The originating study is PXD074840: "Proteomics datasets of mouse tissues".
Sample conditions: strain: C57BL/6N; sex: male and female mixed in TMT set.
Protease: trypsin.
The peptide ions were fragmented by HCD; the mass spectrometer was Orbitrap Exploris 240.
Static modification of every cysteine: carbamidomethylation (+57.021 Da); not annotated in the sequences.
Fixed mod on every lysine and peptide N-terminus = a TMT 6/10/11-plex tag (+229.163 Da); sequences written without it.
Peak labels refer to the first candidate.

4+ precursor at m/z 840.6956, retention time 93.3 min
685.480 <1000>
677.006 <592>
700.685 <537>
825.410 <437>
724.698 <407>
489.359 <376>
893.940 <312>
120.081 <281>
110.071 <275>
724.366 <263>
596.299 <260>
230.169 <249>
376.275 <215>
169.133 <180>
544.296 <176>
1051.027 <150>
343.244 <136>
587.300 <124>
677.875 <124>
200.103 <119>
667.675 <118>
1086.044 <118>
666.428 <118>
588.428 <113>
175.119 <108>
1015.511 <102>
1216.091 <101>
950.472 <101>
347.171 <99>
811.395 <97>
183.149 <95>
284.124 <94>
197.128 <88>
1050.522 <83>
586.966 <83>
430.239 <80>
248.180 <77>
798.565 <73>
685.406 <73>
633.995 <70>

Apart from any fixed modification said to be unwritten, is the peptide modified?
None to report.

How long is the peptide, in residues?
25 amino acid residues.

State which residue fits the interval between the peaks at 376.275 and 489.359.
The step is 113.084; leucine or isoleucine (L/I) has residue mass 113.084 and matches it.

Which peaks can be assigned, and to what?
376.275 (y1 +K); 489.359 (y2 +L); 588.428 (y3 +V); 685.480 (y4 +P); 343.244 (y4++); 798.565 (y5 +I); 950.472 (b6); 825.410 (b12++); 893.940 (b13++ +H); 596.299 (b13+++); 633.995 (b14+++ +L); 677.006 (b15+++ +E); 1050.522 (b16++ +A); 700.685 (b16+++); 1086.044 (b17++ +A); 724.366 (b17+++); 1216.091 (b19++ +ME); 169.133 (PV-CO internal); 197.128 (PV internal); 110.071 (imm(H)); 120.081 (imm(F)); 230.169 (whole tag); 724.698 (b17+++ 13C); 1051.027 (b16++ 13C)

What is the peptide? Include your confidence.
{"ELFESDLDRISDHLEAAMEMIPVLK": "99%"}